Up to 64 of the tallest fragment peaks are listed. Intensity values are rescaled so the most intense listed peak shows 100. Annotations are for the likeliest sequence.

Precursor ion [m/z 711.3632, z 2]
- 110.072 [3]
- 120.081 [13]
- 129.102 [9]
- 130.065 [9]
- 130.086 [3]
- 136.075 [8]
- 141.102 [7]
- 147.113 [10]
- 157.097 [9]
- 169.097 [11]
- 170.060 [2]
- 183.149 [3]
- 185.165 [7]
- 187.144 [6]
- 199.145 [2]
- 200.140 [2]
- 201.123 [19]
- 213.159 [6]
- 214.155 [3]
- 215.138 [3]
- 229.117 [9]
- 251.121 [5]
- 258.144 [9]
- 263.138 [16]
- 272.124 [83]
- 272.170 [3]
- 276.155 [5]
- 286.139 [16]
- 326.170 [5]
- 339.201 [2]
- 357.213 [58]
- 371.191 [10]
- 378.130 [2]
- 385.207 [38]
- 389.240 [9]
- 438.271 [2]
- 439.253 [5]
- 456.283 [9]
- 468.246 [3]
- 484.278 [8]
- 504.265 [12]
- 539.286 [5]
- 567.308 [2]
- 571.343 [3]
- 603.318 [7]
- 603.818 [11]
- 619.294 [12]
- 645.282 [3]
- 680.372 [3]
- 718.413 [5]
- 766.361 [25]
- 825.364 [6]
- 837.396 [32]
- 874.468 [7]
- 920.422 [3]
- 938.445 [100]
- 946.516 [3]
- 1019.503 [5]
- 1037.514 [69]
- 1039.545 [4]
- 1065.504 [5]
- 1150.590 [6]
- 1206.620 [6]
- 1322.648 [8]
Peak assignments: {"147.113": "y1", "276.155": "y2", "389.240": "y3", "504.265": "y4", "619.294": "y5", "766.361": "y6", "837.396": "y7", "938.445": "y8", "1037.514": "y9", "1150.590": "y10", "1322.648": "y12", "157.097": "b2", "272.124": "b3", "385.207": "b4", "484.278": "b5", "130.086": "y1-NH3", "258.144": "y2-H2O", "1019.503": "y9-H2O", "567.308": "b6-H2O", "129.102": "a2", "357.213": "a4", "456.283": "a5", "185.165": "int. IV-CO", "201.123": "int. VT", "213.159": "int. IV", "229.117": "int. DI", "286.139": "int. GDI", "378.130": "int. FDD", "120.081": "immonium F"}
First choice: VGDIVTAFDDLEK 99%
Formula: C63H100N14O23
Theoretical neutral mass: 1420.7086 Da
Precursor error: +2.3 ppm
Intensity explained: 77%
Backbone bonds with an ion: 12 of 12
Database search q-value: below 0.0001
Protein: Ataxin-2 C-terminal domain-containing protein (NEZAVI_LOCUS13744, A0A9P0HPR8)
Location: 607-619
Residues whose order the peaks leave open: none

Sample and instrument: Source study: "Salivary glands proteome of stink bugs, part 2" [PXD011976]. The sample was obtained from Nezara viridula. Sample conditions: material: salivary glands; sex and stage: mature female; extract: soluble protein extract, trypsin digest. enzyme=trypsin. Spectra were acquired on Q Exactive Plus.